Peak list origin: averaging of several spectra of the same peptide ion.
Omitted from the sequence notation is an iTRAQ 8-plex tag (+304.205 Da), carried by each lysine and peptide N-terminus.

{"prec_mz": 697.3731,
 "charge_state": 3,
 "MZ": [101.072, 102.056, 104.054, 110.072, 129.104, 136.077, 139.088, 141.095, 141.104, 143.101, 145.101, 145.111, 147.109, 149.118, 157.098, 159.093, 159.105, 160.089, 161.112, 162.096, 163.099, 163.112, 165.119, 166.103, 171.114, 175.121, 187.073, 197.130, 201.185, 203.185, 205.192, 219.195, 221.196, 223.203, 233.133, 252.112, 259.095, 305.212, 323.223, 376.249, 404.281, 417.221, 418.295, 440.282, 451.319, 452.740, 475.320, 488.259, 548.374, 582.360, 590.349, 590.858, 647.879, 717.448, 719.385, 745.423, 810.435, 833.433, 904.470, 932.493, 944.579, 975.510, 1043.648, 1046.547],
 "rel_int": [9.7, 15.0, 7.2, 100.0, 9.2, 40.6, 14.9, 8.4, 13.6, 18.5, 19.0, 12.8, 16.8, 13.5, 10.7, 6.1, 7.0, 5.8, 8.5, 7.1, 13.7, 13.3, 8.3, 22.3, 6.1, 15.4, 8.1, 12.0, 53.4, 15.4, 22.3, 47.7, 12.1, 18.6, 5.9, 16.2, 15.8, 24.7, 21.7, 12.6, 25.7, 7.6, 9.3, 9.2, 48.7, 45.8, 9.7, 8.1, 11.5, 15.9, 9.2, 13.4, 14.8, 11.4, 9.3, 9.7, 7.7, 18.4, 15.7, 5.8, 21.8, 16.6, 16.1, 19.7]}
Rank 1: VGEENAAALGEYMK
Chance of being right: 99%
Mods: only the fixed ones; Chemical formula: C77[13C]14H148N22[15N]2O29S; Intensity explained: 25%; From protein: Low specificity L-threonine aldolase (ltaE, P75823); Order not shown by the fragments: G2-E3, L9-E11
What each peak is: y1+ +K at 451.319, y2+ +M at 582.360, y3+ +Y at 745.423, b1+ +V at 404.281, b3+ +GE at 590.349, b4+ +E at 719.385, b5+ +N at 833.433, b6+ +A at 904.470, b7+ +A at 975.510, b8+ +A at 1046.547, imm. E at 102.056, imm. M at 104.054, imm. Y at 136.077, cleaved tag at 305.212

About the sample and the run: The sample was sourced from Escherichia coli. MS/MS fragmentation: HCD.